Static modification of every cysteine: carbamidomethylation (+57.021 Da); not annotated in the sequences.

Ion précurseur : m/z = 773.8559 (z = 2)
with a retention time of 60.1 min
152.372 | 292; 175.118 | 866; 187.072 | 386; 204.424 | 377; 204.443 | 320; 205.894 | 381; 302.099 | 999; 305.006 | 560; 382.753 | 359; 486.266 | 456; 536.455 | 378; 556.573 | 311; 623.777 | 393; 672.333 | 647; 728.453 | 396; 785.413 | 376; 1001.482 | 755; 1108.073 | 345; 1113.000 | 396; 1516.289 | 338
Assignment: DADMLSELGEPVDR (confidence 0.99)
Chemical formula: C63H103N17O26S
Bond coverage: 7 of 13
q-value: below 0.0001
From protein: Uncharacterized protein Rv2629 (Rv2629, P9WL63)
Protein positions: 312-325
Measured neutral mass: 1545.697 Da
Residues the ladder does not order: D1-A2, M4-L5, S6-E7, G9-E10, P11-D13
Identified fragments:
y1	175.118
b2	187.072
b3	302.099
y4	486.266
y6	672.333
y7	785.413
y9	1001.482

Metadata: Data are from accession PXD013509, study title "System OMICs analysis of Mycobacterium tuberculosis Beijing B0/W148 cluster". Sample: Mycobacterium tuberculosis. Cells grown statically in Middlebrook 7H9 with OADC, bead-beating lysis, SDS/DTT, 1D SDS-PAGE, in-gel trypsin digestion (fractionated or total load), C18 cleanup; nano-LC C18 with Q Exactive HF, data-dependent top-25 HCD. Cleaved with trypsin.